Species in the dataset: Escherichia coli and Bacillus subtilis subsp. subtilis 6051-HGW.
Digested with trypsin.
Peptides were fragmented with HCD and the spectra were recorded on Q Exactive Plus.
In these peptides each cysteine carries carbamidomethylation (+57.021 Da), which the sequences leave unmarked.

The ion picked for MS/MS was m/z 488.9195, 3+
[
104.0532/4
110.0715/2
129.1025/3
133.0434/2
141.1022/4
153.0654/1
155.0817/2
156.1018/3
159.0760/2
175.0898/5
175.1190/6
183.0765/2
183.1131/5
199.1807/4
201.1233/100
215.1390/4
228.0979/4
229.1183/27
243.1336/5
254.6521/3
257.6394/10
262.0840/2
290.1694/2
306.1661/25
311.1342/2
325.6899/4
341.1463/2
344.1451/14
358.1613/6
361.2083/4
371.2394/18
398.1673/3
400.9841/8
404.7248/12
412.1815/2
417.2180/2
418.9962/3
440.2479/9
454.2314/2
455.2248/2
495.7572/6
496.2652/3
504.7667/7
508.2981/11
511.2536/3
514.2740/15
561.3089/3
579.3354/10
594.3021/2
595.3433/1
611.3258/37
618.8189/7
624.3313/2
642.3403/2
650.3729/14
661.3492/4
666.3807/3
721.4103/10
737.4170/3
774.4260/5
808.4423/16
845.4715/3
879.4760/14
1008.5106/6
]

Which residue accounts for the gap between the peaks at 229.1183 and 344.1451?
The gap amounts to 115.0268; the matching residue is aspartate (D) at residue mass 115.0269.

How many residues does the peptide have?
The peptide is 14 residues long.

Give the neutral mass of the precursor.
1463.737 Da, which is the difference m/z − 1.00728 multiplied by 3.

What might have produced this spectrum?
DLDLEASAAAHPVR
Probability correct: 0.99

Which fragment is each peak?
immonium H = 110.0715, internal AS = 159.0760, y1 = 175.1190, a2 = 201.1233, internal LE-CO = 215.1390, b2 = 229.1183, internal LE = 243.1336, y4 2+ = 254.6521, y5 2+ = 290.1694, y6 2+ = 325.6899, b3 = 344.1451, internal DLE = 358.1613, y7 2+ = 361.2083, y3 = 371.2394, y8 2+ = 404.7248, y9 2+ = 440.2479, y10-H2O 2+ = 495.7572, y10 2+ = 504.7667, y4 = 508.2981, y11 2+ = 561.3089, y5 = 579.3354, y12 2+ = 618.8189, y6 = 650.3729, y7 = 721.4103, y8 = 808.4423, y9 = 879.4760

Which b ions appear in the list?
b2 and b3.

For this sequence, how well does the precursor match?
Error in ppm: -0.1 (calculated m/z 488.9196).

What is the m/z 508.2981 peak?
The ion at m/z 508.2981 is y4, corresponding to the last 4 residues (HPVR), charge 1+.